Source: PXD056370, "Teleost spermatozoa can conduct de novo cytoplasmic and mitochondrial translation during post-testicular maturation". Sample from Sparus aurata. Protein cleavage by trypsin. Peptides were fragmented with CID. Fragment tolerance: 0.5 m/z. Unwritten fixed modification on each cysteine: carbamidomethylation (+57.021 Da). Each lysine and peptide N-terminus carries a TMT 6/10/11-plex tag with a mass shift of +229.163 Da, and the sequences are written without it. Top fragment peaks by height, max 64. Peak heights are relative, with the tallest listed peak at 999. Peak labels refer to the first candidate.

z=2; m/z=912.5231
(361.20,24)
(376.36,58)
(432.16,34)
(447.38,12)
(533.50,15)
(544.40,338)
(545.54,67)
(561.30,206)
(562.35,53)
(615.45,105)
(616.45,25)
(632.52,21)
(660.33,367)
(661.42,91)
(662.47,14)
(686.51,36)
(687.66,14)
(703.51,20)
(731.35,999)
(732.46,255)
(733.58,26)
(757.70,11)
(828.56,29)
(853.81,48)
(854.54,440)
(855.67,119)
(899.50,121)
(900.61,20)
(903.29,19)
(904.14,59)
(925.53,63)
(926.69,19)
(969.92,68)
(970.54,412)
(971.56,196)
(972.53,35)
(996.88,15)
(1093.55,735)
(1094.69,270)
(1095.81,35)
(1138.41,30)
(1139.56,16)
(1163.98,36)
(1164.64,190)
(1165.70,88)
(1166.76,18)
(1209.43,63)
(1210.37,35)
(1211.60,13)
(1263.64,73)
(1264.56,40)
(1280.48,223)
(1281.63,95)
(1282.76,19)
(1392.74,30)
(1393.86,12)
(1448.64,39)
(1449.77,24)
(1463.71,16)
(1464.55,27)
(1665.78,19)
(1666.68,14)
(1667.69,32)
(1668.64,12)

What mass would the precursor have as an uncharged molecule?
1823.032 Da, i.e. (m/z − 1.00728) × 2.

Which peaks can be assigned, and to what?
376.36 -> y1; 447.38 -> y2; 544.40 -> y3; 615.45 -> y4; 686.51 -> y5; 854.54 -> y7; 925.53 -> y8; 1093.55 -> y10; 1164.64 -> y11; 1392.74 -> y13; 361.20 -> b1; 432.16 -> b2; 561.30 -> b3; 660.33 -> b4; 731.35 -> b5; 828.56 -> b6; 899.50 -> b7; 970.54 -> b8; 1280.48 -> b12; 1448.64 -> b14; 703.51 -> a5; 545.54 -> y3 13C; 562.35 -> b3 13C; 616.45 -> y4 13C; 661.42 -> b4 13C; 687.66 -> y5 13C; 732.46 -> b5 13C; 855.67 -> y7 13C; 900.61 -> b7 13C; 926.69 -> y8 13C; 971.56 -> b8 13C; 1094.69 -> y10 13C; 1165.70 -> y11 13C; 1281.63 -> b12 13C; 1393.86 -> y13 13C; 1449.77 -> b14 13C

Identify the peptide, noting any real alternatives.
MAEVAPAAPAAAPAK (very high)

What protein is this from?
Histone H1 (A0A671WNY4), residues 1 to 15.

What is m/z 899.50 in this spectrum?
The m/z 899.50 peak is b7, meaning the first 7 residues (MAEVAPA), charge 1+.